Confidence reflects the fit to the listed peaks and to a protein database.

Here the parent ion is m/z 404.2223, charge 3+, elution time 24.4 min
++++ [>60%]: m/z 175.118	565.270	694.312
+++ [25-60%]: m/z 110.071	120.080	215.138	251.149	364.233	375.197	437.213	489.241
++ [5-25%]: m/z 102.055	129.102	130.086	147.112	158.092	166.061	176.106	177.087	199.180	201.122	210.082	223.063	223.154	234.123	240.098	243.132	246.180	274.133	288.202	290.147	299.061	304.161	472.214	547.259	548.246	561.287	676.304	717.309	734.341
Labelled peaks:
- y1, 175.118
- y2, 304.161
- y3, 375.197
- y4, 489.241
- y7, 734.341
- b3, 364.233
- y1-NH3, 158.092
- y4-NH3, 472.214
- y7-NH3, 717.309
- a2, 199.180
- E immonium, 102.055
- H immonium, 110.071
Peptide matches:
#1 IIHIGSTNAER (confidence 0.90)
#2 IHIIGSTNAER (confidence 0.05)
These differ by one swap of neighbours.
Mods: none
Formula: C51H87N17O17
Monoisotopic mass: 1209.6466 Da
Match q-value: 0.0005
Stretches of unproven order: I1-H3, G5-T7

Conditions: Enzymatic digestion was performed using trypsin. MS/MS acquired on Q Exactive HF-X.